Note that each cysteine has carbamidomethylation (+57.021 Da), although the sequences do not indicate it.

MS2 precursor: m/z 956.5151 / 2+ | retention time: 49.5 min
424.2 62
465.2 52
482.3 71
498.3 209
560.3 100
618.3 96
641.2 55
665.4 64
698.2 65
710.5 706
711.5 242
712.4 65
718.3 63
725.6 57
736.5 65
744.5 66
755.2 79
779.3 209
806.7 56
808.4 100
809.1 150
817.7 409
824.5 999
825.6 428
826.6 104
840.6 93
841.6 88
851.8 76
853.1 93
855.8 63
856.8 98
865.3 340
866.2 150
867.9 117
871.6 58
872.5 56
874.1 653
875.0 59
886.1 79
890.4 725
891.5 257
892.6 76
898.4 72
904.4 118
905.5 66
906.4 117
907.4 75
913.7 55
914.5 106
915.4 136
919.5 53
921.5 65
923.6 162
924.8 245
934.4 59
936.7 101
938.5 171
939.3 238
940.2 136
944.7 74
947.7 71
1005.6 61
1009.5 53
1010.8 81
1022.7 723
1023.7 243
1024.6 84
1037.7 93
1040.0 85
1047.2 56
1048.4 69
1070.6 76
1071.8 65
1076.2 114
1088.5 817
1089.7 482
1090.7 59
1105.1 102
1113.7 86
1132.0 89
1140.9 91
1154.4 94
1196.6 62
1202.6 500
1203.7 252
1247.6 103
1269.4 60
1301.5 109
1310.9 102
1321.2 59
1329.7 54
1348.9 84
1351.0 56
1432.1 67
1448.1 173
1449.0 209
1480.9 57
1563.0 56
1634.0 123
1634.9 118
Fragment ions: 465.2 = y4 | 665.4 = y6 | 890.4 = y8 | 1088.5 = y10 | 1202.6 = y11 | 498.3 = b4 | 710.5 = b6 | 824.5 = b7 | 921.5 = b8 | 1022.7 = b9 | 1247.6 = b11 | 1348.9 = b12 | 1563.0 = b14 | 1634.0 = b15 | 817.7 = b15++ | 874.1 = b16++ | 1070.6 = y10-H2O | 1005.6 = b9-NH3 | 947.7 = precursor-H2O++ | 711.5 = b6 M+1 | 825.6 = b7 M+1 | 891.5 = y8 M+1 | 1023.7 = b9 M+1 | 1071.8 = y10-H2O M+1 | 1089.7 = y10 M+1 | 1203.7 = y11 M+1 | 1634.9 = b15 M+1
Suggested sequence: RLIDIVNPTPQTVDALM(ox) (99%)
Molecular formula: C83H142N22O27S | Precursor mass error: +1.1 ppm | Bond coverage: 11 of 16 | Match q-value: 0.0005 | Protein match: Small ribosomal subunit protein uS10 (rpsJ, P21471) | Position in protein: 72-88 | Species: Bacillus subtilis

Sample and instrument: The sample originates from Bacillus subtilis subsp. subtilis str. 168. Recorded for this sample: strain: 168 trp+; material: cells (intracellular proteins); extract: Lys-C digest; method: LTQ Orbitrap Elite, CID. Fragmentation used: CID. Fragment masses are of low resolution, good to about 0.5 m/z.